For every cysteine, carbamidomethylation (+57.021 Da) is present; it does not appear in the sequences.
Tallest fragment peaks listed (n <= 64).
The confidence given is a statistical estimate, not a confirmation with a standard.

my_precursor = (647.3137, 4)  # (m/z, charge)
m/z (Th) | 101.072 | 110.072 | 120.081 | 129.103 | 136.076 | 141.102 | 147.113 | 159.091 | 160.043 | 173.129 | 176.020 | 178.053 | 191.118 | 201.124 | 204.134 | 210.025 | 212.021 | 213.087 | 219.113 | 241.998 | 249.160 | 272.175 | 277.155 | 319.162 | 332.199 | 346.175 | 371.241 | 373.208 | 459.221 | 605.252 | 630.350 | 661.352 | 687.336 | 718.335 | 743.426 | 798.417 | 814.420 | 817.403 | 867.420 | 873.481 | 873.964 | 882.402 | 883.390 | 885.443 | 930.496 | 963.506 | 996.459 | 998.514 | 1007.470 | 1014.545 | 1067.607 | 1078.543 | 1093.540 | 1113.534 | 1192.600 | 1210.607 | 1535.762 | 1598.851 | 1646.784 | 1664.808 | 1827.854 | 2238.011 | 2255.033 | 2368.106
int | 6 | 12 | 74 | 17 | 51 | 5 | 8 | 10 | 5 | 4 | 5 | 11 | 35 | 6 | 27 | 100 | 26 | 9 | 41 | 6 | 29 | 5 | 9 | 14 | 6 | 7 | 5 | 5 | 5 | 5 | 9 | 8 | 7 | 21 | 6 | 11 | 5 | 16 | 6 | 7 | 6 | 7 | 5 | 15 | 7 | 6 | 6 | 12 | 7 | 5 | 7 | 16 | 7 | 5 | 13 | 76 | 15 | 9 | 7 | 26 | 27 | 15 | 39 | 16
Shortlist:
1. FAIWGNHSATQYPDISHTQIN[+0.9840]GK (confidence 0.99)
Formula: C116H168N32O36 | Calculated monoisotopic mass: 2585.2299 Da | Share of listed intensity explained: 54% | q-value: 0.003 | Protein: malate dehydrogenase (ACA1_152960, L8HFT9) | Protein positions: 250-272 | Observed mass: 2585.226 Da
Fragment annotation: 101.07: Q immonium, 110.07: H immonium, 120.08: F immonium, 129.10: y1-H2O, 136.08: Y immonium, 147.11: y1, 159.09: W immonium, 173.13: internal IS-CO, 191.12: a2, 201.12: internal IS, 204.13: y2, 213.09: internal PD, 219.11: b2, 319.16: y3, 332.20: b3, 661.35: y6, 687.34: y12^2, 798.42: y7, 867.42: y8-H2O, 885.44: y8, 998.51: y9, 1113.53: y10, 1192.60: y11-H2O, 1210.61: y11, 2238.01: y20-NH3, 2255.03: y20, 2368.11: y21

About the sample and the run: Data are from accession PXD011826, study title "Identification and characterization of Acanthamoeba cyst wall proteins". The specimen is from Acanthamoeba castellanii str. Neff. Sample details: strain: Neff; material: purified mature cyst walls. Protein digestion was performed with trypsin.